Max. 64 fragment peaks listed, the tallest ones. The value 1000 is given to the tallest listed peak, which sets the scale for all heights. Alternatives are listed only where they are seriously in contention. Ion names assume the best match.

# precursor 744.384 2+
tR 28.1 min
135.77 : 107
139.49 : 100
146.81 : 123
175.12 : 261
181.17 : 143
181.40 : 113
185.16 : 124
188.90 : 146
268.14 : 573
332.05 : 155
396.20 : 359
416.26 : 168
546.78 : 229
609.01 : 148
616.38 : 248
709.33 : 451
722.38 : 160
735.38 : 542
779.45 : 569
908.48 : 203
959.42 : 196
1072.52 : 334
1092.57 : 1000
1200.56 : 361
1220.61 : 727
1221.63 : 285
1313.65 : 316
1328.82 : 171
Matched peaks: y1 = 175.12, y3 = 416.26, y5 = 616.38, y6 = 779.45, y7 = 908.48, y9 = 1092.57, y9²⁺ = 546.78, y10 = 1220.61, b2 = 268.14, b3 = 396.20, b6 = 709.33, b8 = 959.42, b9 = 1072.52, b10 = 1200.56, b11 = 1313.65, p-H2O²⁺ = 735.38
Peptide call: (-17.03)-QRQPSEYSIQLR, 0.99
PTMs: cyclisation to pyroglutamate on the N-terminus
Backbone bonds with an ion: 9 of 11
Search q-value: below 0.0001
Precursor neutral mass: 1486.753 Da
Residues whose order the peaks leave open: Q1-R2, P4-S5

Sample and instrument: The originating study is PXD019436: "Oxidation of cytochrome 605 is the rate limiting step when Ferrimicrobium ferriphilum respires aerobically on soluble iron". The sample was taken from Ferrimicrobium acidiphilum DSM 19497. Conditions of this sample: strain: DSM 19497; material: cells. Enzymatic digestion was performed using trypsin. Fragmentation: HCD; instrument: Orbitrap Fusion.